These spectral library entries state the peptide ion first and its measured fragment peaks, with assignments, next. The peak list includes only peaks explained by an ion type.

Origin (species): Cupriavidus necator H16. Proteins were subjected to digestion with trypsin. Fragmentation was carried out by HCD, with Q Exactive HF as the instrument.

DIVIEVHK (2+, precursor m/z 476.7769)
1. 201.124[100] "a2+"
2. 229.119[37] "b2+"
3. 724.435[25] "y6+"
4. 625.367[23] "y5+"
5. 72.082[22] "imm. V"
6. 284.172[17] "y2+"
7. 86.097[16] "imm. L/I"
8. 512.283[13] "y4+"
9. 185.165[8] "IV-CO internal"
10. 110.072[8] "imm. H"
11. 328.187[7] "b3+"
12. 383.240[7] "y3+"
13. 362.721[7] "y6++"
14. 266.161[7] "y2-H2O+"
15. 147.113[5] "y1+"
16. 213.160[4] "IV internal"
17. 342.203[3] "VIE internal"
18. 479.261[3] "IEVH internal"
19. 237.135[3] "VH internal"
20. 494.272[3] "y4-H2O+"
21. 84.081[3] "imm. K-NH3"
22. 366.177[3] "EVH internal"
23. 129.102[2] "y1-H2O+"
24. 88.040[2] "a1+"
25. 130.086[2] "y1-NH3+"
26. 441.271[2] "b4+"
27. 607.357[2] "y5-H2O+"
28. 706.424[2] "y6-H2O+"
29. 313.188[1] "y5++"
Match confidence: high, 99%

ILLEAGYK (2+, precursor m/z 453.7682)
1. 86.097[100] "imm. L/I"
2. 199.181[39] "a2+"
3. 680.361[22] "y6+"
4. 227.175[14] "b2+"
5. 438.235[11] "y4+"
6. 136.076[10] "imm. Y"
7. 567.277[7] "y5+"
8. 367.198[5] "y3+"
9. 147.113[5] "y1+"
10. 793.445[5] "y7+"
11. 129.102[4] "y1-H2O+"
12. 310.176[3] "y2+"
13. 84.081[3] "imm. K-NH3"
14. 130.086[2] "y1-NH3+"
15. 243.134[2] "LE internal"
16. 549.268[2] "y5-H2O+"
17. 102.055[2] "imm. E"
18. 84.045[2] "imm. E-H2O"
19. 215.139[1] "LE-CO internal"
20. 371.192[1] "LEAG internal"
Match confidence: high, 99%

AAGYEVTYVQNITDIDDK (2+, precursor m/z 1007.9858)
1. 1424.692[100] "y12+"
2. 1160.581[67] "y10+"
3. 1323.644[59] "y11+"
4. 706.326[51] "y6+"
5. 1061.512[42] "y9+"
6. 1523.761[39] "y13+"
7. 335.171[39] "a4+"
8. 933.453[37] "y8+"
9. 1044.487[34] "y9-NH3+"
10. 492.210[32] "b5+"
11. 377.167[31] "y3+"
12. 193.097[26] "GY-CO internal"
13. 262.140[24] "y2+"
14. 605.278[24] "y5+"
15. 1652.804[22] "y14+"
16. 490.251[22] "y4+"
17. 200.103[21] "b3+"
18. 350.135[20] "GYE internal"
19. 421.172[18] "AGYE internal"
20. 221.092[18] "GY internal"
21. 591.277[17] "b6+"
22. 363.166[17] "b4+"
23. 464.214[17] "a5+"
24. 819.412[15] "y7+"
25. 563.283[14] "a6+"
26. 674.314[14] "b7-H2O+"
27. 293.113[13] "YE internal"
28. 837.378[11] "b8-H2O+"
29. 692.326[11] "b7+"
30. 292.129[10] "AGY internal"
31. 1043.502[9] "y9-H2O+"
32. 855.386[9] "b8+"
33. 474.199[8] "b5-H2O+"
34. 449.203[8] "GYEV internal"
35. 143.082[7] "b2+"
36. 147.113[7] "y1+"
37. 492.247[7] "TYVQ internal"
38. 954.458[6] "b9+"
39. 392.180[6] "YEV internal"
40. 573.266[6] "b6-H2O+"
41. 201.124[6] "VT internal"
42. 265.118[6] "TY internal"
43. 1407.670[5] "y12-NH3+"
44. 228.135[5] "VQ internal"
45. 916.422[5] "y8-NH3+"
46. 229.118[5] "EV internal"
Match confidence: high, 99%

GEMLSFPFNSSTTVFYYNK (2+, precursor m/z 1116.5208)
1. 1567.744[100] "y13+"
2. 734.351[35] "y5+"
3. 318.112[34] "b3+"
4. 587.283[21] "y4+"
5. 424.219[20] "y3+"
6. 187.072[17] "b2+"
7. 261.156[15] "y2+"
8. 1714.819[13] "y14+"
9. 784.375[12] "y13++"
10. 1323.622[12] "y11+"
11. 1801.843[12] "y15+"
12. 1122.544[10] "y9+"
13. 217.135[10] "ML-CO internal"
14. 1470.690[10] "y12+"
15. 245.130[9] "ML internal"
16. 816.389[9] "y6-NH3+"
17. 833.423[9] "y6+"
18. 518.229[9] "b5+"
19. 1035.516[8] "y8+"
20. 858.412[7] "y14++ 13C"
21. 359.172[7] "PFN internal"
22. 717.322[7] "y5-NH3+"
23. 934.475[7] "y7+"
24. 441.176[7] "YYN internal"
25. 1550.731[7] "y13-NH3+"
26. 500.216[6] "b5-H2O+"
27. 647.287[6] "b6-H2O+"
28. 857.911[6] "y14++"
29. 431.197[6] "b4+"
30. 446.204[6] "PFNS internal"
31. 665.294[5] "b6+"
32. 403.201[5] "a4+"
33. 332.163[4] "MLS internal"
Match confidence: high, 99%

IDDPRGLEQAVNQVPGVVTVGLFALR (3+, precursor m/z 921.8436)
1. 1228.742[100] "y12+"
2. 718.860[18] "b13++"
3. 1535.780[12] "b14+"
4. 1194.613[12] "b11+"
5. 876.529[11] "y8+"
6. 614.875[11] "y12++"
7. 975.599[11] "y9+"
8. 243.109[9] "NQ internal"
9. 676.414[9] "y6+"
10. 1095.544[9] "b10+"
11. 548.275[7] "b10++"
12. 254.150[6] "VPG internal"
13. 342.177[5] "VNQ internal"
14. 768.395[5] "b14++"
15. 1507.790[4] "a14+"
16. 1131.691[4] "y11+"
17. 775.481[4] "y7+"
18. 1308.657[4] "b12+"
19. 228.134[4] "QV internal"
20. 710.347[4] "b13-NH3++"
21. 1327.812[4] "y13+"
22. 353.219[4] "VPGV internal"
23. 654.832[4] "b12++"
24. 1436.709[3] "b13+"
25. 597.810[3] "b11++"
26. 896.450[3] "b8+"
27. 1024.507[3] "b9+"
28. 344.145[2] "b3+"
Match confidence: high, 99%